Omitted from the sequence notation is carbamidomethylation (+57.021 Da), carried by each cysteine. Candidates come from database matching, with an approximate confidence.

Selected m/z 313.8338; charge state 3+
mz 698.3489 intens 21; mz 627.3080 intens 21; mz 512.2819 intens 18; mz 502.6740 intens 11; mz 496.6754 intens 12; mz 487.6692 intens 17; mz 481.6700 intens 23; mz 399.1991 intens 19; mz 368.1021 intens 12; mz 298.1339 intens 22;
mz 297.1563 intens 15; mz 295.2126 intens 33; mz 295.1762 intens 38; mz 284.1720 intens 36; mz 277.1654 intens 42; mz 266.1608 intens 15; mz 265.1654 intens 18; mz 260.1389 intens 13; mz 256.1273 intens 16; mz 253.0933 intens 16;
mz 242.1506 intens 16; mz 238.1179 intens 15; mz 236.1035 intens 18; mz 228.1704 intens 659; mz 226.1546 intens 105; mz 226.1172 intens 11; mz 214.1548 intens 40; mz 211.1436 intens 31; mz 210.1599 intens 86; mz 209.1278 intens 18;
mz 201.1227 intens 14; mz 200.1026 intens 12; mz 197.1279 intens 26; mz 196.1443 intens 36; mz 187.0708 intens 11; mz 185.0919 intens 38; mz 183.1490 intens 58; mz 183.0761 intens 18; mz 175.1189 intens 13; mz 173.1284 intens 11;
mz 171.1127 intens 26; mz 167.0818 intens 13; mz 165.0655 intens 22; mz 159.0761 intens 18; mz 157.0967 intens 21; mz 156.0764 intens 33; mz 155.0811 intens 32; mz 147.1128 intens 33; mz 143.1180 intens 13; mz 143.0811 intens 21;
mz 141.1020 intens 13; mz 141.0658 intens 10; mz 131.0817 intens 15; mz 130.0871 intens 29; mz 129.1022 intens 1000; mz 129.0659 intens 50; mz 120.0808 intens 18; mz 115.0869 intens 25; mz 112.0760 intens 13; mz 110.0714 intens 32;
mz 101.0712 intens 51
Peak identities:
110.0714,immonium H
129.1022,y1-H2O
130.0871,y1-NH3
143.1180,a2
147.1128,y1
171.1127,b2
200.1026,y3++
214.1548,a3
242.1506,b3
266.1608,y2-H2O
284.1720,y2
295.1762,b4-H2O
399.1991,y3
512.2819,y4
627.3080,y5
698.3489,y6
ID: LGAADIDHK, probability 90%
Theoretical neutral mass: 938.4821 Da
Precursor mass error: -2.7 ppm
Bonds covered: 7 of 8
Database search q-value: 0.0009
Taxon: Homo sapiens
Precursor neutral mass: 938.480 Da
Specificity: one end was not made by the enzyme
Order not fixed by the main ion series: L1-G2

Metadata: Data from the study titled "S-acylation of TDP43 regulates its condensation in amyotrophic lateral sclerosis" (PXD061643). The sample under study is from Homo sapiens. Experimental condition: strain: SH-SY5Y; material: cells; genotype: TurboID-TDP43 wild type; extract: streptavidin pull-down. The sample was digested using trypsin. Instrument and fragmentation method: Q Exactive, HCD.